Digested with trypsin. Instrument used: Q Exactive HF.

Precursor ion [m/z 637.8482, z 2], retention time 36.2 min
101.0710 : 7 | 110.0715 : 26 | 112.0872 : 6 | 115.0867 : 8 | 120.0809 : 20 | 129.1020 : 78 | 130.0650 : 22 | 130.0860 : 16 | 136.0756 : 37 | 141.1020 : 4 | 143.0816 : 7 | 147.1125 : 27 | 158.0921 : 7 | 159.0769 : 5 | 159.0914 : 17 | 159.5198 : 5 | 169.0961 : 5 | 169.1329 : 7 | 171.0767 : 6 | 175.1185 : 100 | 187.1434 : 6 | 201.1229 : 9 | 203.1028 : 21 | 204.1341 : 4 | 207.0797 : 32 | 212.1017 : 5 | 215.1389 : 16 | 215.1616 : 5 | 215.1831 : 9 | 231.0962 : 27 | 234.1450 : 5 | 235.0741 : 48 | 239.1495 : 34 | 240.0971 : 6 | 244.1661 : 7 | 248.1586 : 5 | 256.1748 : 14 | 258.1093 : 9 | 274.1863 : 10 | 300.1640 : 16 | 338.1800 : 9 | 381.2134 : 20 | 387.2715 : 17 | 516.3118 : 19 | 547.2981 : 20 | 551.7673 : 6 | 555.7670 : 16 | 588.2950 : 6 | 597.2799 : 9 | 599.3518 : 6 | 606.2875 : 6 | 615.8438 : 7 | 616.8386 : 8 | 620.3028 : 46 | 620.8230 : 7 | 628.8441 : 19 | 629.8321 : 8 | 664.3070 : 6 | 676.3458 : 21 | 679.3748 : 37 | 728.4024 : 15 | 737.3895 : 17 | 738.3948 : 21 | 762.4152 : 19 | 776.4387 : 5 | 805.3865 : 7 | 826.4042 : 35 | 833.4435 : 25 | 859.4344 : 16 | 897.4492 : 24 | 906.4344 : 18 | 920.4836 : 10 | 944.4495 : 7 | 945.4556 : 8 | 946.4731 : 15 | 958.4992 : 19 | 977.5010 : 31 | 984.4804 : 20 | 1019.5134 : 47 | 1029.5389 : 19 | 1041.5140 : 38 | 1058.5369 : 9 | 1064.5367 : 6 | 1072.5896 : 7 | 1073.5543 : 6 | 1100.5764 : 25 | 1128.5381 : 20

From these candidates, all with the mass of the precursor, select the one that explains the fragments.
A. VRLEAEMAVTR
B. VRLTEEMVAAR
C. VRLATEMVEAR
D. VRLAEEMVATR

VRLTEEMVAAR, option B. How many b and y ions match? 5 for A, 13 for B, 6 for C and 5 for D.

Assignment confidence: confident, 99%
Fragment ions: 112.0872 (immonium R-NH3) | 158.0921 (y1-NH3) | 175.1185 (y1) | 239.1495 (b2-NH3) | 256.1748 (b2) | 300.1640 (y3-NH3) | 547.2981 (y5) | 599.3518 (b5) | 628.8441 (precursor-H2O++) | 676.3458 (y6) | 728.4024 (b6) | 805.3865 (y7) | 859.4344 (b7) | 906.4344 (y8) | 958.4992 (b8) | 1019.5134 (y9) | 1029.5389 (b9) | 1100.5764 (b10)
Probable co-eluting peptide: M[Oxidation]SGSAM[Oxidation]YELVR, 2+, precursor 638.29. Ions: 235.0741 (b2) | 274.1863 (y2) | 387.2715 (y3) | 516.3118 (y4) | 679.3748 (y5) | 897.4492 (y7) | 984.4804 (y8) | 1128.5381 (y10)